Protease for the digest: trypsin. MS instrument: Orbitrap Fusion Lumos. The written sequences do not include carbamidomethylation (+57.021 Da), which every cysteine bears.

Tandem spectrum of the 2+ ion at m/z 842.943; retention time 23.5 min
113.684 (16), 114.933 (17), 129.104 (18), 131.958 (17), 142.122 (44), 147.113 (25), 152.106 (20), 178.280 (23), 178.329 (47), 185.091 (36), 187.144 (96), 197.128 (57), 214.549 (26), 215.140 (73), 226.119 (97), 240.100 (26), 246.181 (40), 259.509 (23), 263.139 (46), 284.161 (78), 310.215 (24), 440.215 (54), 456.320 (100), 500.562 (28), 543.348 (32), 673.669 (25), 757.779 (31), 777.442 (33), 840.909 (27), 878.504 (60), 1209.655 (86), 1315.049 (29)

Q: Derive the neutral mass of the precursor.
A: 1683.871 Da, obtained as 2 × (m/z − 1.00728).

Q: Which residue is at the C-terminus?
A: Lysine (K).

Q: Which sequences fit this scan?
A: LTSSSPSFTFSSPIVK
Confidence in the match: confident

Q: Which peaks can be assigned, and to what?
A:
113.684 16 ?
114.933 17 ?
129.104 18 y1-H2O+
131.958 17 ?
142.122 44 ?
147.113 25 y1+
152.106 20 ?
178.280 23 ?
178.329 47 ?
185.091 36 internal-SP
187.144 96 a2+
197.128 57 b2-H2O+
214.549 26 ?
215.140 73 b2+
226.119 97 ?
240.100 26 ?
246.181 40 y2+
259.509 23 ?
263.139 46 ?
284.161 78 b3-H2O+
310.215 24 internal-PIV
440.215 54 ?
456.320 100 y4+
500.562 28 ?
543.348 32 y5+
673.669 25 ?
757.779 31 ?
777.442 33 y7+
840.909 27 ?
878.504 60 y8+
1209.655 86 y11+
1315.049 29 ?

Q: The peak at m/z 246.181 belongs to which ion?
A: Ion y2+ is the peak at m/z 246.181: the last 2 residues (VK), charge 1+.

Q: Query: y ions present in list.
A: y1, y2, y4, y5, y7, y8 and y11.